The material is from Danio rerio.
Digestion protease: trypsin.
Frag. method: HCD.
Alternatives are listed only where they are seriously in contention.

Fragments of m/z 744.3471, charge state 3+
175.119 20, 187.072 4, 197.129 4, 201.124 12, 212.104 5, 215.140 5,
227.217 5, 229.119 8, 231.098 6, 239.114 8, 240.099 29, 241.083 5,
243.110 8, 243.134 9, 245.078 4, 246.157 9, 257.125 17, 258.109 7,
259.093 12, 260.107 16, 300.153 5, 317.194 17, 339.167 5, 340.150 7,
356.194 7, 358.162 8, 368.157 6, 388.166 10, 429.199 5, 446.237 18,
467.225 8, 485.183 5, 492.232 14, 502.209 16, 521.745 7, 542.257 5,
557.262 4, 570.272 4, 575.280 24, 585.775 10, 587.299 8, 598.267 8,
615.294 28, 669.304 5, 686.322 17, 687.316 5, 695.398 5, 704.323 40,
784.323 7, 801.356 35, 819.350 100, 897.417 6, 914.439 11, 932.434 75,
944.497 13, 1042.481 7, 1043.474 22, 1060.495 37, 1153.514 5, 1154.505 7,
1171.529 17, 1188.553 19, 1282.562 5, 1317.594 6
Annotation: 175.119 y1; 246.157 y2; 317.194 y3; 446.237 y4; 575.280 y5; 704.323 y6; 819.350 y7; 932.434 y8; 1060.495 y9; 1188.553 y10; 1317.594 y11; 260.107 b2; 388.166 b3; 502.209 b4; 615.294 b5; 801.356 b7; 914.439 b8; 1042.481 y9-H2O; 521.745 y9-H2O(2+); 585.775 y10-H2O(2+); 485.183 b4-NH3; 598.267 b5-NH3; 669.304 b6-NH3; 897.417 b8-NH3; 587.299 a5; 187.072 internal-AD; 201.124 internal-DL-CO; 215.140 internal-LE-CO; 229.119 internal-DL; 231.098 internal-EE-CO; 240.099 internal-EQ-H2O; 241.083 internal-EE-H2O; 243.110 internal-QN; 243.134 internal-LE; 245.078 internal-DE; 257.125 internal-QQ; 258.109 internal-EQ; 259.093 internal-EE; 300.153 internal-IAD; 340.150 internal-DLE-H2O; 356.194 internal-QNI; 358.162 internal-DLE; 429.199 internal-ADLE
Best candidate: MQQNIADLEQQLDEEEAAR
ID confidence: 99%
Calculated mass: 2230.0172 Da | Error: +1.0 ppm | Matched intensity: 80% | Backbone bonds with an ion: 16 of 18 | Protein match: Myosin-9 isoform X1 (myh9b, A0AC58J082) | Precursor neutral mass: 2230.019 Da